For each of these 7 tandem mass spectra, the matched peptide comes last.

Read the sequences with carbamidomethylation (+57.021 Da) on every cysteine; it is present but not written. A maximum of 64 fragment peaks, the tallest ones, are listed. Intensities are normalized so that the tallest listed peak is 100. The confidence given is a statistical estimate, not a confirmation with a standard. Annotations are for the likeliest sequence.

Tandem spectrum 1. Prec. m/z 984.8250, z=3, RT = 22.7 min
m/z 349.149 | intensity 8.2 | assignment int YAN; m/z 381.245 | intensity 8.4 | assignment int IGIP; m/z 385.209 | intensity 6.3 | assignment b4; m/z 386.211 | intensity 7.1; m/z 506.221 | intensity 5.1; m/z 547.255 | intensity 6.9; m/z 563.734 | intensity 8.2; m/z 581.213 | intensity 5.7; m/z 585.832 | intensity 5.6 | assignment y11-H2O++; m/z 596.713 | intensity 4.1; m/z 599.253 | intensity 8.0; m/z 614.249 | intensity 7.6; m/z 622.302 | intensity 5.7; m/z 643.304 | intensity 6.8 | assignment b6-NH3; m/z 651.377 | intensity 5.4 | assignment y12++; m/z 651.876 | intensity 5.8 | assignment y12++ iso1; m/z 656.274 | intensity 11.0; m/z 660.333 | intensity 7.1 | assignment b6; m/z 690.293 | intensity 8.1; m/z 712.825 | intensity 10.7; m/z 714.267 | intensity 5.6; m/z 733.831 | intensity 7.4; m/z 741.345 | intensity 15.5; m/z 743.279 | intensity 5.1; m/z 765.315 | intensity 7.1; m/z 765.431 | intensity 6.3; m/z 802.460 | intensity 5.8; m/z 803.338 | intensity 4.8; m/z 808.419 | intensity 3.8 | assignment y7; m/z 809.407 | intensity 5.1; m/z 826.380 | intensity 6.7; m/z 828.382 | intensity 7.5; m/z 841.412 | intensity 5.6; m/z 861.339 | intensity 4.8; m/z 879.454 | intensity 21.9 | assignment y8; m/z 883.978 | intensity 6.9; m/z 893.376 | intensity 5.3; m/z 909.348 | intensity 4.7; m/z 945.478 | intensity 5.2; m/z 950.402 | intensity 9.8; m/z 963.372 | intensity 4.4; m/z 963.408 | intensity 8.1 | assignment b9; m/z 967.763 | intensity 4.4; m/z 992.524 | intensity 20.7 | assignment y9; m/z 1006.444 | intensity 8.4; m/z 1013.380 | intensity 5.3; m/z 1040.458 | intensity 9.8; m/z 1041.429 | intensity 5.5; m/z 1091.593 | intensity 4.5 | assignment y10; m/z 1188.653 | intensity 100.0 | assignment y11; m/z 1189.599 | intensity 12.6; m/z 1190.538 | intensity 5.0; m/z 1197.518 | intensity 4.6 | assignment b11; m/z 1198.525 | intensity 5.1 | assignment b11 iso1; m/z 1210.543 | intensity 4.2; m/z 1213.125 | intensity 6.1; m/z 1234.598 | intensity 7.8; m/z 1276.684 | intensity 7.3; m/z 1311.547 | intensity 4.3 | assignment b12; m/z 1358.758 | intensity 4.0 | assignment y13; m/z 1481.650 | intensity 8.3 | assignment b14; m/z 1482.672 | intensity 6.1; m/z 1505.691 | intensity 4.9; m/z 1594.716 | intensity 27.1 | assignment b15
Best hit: AALEFQDGMYANLGIGIPVLASNYISPK (good, 90%)
Modified residues: none

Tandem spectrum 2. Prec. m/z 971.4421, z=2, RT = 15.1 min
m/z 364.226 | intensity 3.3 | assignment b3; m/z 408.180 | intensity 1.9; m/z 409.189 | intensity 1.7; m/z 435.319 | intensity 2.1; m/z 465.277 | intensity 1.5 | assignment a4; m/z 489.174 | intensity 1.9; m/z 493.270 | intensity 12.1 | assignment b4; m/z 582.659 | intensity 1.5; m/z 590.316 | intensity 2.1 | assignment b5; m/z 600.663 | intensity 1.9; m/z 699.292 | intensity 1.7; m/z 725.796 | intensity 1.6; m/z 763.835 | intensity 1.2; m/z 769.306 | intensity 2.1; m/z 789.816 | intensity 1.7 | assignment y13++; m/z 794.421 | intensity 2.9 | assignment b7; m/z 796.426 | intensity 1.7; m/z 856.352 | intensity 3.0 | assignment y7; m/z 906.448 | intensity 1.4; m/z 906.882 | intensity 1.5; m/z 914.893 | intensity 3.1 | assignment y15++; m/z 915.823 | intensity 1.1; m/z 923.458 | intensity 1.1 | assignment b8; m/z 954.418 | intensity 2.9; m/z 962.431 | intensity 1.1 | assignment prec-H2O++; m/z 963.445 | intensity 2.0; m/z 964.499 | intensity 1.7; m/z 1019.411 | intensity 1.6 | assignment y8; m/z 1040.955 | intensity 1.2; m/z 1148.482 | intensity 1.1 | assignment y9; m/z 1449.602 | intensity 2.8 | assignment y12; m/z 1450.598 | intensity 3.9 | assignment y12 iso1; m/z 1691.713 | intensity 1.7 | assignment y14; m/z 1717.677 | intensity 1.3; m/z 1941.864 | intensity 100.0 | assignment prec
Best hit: LHLEPGFEYSYDCGVR (good, 90%)
Modified residues: only the fixed ones | Protein: Zona pellucida sperm-binding protein 1 (Zp1, Q62005) | Location: 23-38 | Organism: Mus musculus

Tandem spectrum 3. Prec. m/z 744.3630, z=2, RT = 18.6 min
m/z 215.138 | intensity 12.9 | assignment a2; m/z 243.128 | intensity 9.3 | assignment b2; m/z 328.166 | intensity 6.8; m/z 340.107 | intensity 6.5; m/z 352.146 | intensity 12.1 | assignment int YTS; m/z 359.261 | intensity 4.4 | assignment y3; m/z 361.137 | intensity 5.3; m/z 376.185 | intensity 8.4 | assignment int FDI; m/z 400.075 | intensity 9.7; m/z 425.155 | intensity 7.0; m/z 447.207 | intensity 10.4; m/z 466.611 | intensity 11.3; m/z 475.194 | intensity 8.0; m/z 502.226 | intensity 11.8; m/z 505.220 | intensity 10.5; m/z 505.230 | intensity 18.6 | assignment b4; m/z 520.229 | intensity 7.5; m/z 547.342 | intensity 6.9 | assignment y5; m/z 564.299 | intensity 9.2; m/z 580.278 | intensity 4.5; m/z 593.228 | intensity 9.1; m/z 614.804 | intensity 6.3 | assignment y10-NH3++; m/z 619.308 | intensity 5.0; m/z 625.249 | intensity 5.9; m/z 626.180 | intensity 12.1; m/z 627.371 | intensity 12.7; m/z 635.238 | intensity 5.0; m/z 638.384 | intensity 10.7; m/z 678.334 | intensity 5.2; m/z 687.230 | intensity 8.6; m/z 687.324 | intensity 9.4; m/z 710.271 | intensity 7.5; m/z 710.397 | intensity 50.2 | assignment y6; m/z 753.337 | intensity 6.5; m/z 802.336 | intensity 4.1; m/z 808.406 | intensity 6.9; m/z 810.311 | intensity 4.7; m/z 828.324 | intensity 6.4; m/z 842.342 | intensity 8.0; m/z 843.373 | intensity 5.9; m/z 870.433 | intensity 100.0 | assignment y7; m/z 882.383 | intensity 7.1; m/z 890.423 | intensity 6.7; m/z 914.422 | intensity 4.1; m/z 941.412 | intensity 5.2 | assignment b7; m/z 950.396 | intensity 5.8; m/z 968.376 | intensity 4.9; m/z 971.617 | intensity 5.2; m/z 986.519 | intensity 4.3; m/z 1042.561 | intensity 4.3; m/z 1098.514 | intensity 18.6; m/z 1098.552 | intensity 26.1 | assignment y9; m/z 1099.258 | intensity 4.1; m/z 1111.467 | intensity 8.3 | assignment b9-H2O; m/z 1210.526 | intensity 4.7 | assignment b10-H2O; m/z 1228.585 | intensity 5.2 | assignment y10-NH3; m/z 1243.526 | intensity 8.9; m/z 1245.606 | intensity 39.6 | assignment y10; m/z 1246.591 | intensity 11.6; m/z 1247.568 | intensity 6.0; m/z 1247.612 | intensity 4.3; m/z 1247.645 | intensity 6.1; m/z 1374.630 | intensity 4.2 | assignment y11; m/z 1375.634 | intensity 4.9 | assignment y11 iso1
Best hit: IEFDICYTSVLK (firm, 99%)
Modified residues: only the fixed ones | Protein: Phosphoglycerate mutase 2 (Pgam2, O70250) | Location: 50-61 | Organism: Mus musculus

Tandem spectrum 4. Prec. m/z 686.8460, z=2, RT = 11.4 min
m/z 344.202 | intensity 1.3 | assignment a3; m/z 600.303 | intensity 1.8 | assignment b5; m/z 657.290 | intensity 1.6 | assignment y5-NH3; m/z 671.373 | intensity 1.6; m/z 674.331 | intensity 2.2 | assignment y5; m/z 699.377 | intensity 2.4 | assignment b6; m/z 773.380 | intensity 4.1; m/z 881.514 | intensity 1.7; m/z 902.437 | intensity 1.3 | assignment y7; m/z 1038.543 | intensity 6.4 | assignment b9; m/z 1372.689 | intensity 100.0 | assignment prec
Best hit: TNRVEVPIECR (good, 90%)
Modified residues: only the fixed ones | Protein: Zona pellucida sperm-binding protein 3 (Zp3, P10761) | Location: 130-140 | Organism: Mus musculus

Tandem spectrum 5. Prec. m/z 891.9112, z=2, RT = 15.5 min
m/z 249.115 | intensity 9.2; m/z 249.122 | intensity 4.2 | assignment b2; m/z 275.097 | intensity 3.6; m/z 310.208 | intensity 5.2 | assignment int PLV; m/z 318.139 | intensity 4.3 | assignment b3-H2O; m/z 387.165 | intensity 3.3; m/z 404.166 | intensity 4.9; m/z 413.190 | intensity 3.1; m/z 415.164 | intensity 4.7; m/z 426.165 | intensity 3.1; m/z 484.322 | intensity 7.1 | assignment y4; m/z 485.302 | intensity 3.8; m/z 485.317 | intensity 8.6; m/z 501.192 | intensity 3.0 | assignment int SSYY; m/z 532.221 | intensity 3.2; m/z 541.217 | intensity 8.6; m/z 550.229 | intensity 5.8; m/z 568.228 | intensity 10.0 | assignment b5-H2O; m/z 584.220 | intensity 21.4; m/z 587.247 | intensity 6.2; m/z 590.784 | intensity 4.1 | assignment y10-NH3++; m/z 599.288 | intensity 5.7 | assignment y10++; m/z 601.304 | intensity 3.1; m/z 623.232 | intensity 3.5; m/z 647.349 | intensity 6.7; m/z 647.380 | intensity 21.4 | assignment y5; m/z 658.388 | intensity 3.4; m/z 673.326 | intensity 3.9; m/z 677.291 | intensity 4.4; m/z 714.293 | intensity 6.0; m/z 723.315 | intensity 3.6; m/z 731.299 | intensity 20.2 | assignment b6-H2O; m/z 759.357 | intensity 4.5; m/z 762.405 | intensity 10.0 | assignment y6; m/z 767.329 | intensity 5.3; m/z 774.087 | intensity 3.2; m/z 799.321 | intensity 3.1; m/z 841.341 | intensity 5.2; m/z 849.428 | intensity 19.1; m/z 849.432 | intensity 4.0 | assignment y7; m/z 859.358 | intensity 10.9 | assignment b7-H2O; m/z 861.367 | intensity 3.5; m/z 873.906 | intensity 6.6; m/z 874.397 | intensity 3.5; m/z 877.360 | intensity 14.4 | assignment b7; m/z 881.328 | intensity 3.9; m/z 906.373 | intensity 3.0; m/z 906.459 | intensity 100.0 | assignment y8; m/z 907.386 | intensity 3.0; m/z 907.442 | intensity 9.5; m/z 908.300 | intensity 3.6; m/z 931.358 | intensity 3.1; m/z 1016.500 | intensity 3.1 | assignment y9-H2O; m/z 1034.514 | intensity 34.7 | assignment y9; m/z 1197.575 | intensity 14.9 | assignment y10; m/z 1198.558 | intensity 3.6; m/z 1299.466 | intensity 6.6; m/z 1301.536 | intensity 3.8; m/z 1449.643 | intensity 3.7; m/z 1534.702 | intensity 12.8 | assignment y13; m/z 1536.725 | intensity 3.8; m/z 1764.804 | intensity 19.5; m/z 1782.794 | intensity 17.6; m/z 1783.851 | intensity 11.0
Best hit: TFSSYYQGSDYPLVR (firm, 99%)
Modified residues: none | Protein: Zona pellucida sperm-binding protein 1 (Zp1, Q62005) | Location: 408-422 | Organism: Mus musculus

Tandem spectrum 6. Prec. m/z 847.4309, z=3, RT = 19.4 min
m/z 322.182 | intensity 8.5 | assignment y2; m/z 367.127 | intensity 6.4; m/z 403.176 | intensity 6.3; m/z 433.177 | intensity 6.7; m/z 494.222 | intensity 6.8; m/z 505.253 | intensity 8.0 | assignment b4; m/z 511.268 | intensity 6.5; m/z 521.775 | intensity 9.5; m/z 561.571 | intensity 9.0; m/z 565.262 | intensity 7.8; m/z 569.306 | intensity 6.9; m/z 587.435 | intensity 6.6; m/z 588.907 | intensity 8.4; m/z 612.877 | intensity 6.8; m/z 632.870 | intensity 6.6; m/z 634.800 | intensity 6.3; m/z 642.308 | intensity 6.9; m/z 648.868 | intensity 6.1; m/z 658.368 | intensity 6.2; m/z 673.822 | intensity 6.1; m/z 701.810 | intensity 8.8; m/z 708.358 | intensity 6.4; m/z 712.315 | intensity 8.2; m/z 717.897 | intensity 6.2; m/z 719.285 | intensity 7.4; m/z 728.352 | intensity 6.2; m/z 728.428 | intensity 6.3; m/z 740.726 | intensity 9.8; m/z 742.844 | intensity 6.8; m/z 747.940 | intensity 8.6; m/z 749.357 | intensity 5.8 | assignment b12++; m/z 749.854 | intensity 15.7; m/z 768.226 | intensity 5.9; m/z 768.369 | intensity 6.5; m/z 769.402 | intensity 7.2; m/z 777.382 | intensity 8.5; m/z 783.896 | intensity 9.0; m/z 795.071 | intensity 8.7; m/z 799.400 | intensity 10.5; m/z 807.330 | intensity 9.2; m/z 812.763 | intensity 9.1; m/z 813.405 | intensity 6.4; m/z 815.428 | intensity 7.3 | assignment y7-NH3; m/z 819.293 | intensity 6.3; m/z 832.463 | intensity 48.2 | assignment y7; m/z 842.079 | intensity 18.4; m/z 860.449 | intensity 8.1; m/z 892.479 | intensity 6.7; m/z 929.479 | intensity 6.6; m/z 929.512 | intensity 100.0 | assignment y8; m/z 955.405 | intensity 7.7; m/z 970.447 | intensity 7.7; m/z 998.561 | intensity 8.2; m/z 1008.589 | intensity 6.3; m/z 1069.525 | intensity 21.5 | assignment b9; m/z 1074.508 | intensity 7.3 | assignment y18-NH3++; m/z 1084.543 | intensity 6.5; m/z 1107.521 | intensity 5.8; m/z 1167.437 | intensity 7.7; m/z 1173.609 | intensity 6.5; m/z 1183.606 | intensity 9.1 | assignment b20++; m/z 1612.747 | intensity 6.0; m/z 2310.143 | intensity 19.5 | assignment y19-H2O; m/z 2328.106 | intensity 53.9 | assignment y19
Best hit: VIYENEIHALWENPPSNIVFR (good, 90%)
Modified residues: none | Protein: Zona pellucida sperm-binding protein 2 (Zp2, P20239) | Location: 428-448 | Organism: Mus musculus

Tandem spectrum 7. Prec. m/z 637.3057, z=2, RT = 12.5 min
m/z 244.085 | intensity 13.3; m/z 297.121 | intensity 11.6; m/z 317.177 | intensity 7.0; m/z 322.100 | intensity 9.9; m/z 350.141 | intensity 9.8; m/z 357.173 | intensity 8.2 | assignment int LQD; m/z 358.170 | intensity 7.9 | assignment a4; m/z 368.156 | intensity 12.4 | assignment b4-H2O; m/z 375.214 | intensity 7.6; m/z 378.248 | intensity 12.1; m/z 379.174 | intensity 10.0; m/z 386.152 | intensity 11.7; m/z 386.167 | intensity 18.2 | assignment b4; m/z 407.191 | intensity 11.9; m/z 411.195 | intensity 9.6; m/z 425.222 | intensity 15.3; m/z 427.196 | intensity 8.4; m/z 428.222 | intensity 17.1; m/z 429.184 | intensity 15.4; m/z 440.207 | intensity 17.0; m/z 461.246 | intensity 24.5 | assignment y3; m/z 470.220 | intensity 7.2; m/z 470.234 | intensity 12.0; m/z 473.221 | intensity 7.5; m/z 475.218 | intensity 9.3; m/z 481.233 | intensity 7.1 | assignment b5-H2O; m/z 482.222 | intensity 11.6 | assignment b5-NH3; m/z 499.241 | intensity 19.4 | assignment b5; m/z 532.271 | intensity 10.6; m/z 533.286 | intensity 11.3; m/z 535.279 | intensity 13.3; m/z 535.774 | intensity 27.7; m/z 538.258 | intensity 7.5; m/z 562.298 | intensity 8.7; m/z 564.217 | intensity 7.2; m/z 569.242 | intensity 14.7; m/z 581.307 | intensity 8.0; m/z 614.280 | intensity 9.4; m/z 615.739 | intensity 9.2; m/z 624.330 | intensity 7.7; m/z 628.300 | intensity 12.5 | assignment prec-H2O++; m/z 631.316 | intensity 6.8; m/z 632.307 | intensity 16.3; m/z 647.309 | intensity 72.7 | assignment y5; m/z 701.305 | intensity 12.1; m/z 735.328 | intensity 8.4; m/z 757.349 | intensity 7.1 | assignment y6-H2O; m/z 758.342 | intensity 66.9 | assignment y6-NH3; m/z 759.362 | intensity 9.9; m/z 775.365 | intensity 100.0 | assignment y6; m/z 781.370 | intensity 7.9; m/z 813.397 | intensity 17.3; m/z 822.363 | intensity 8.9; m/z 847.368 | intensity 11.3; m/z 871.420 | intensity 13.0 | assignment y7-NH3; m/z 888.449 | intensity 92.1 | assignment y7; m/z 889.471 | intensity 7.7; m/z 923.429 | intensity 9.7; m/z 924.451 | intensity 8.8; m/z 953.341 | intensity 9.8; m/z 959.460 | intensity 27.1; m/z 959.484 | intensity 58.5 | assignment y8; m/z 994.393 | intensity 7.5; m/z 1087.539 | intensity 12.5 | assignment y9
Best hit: GEQALQDAWQK (firm, 98%)
Modified residues: none

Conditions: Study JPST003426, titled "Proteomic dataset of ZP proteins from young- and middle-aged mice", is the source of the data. The biological source of the sample is Mus musculus. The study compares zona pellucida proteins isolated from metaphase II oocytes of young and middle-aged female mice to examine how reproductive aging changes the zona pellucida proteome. Proteins were proteolysed with trypsin.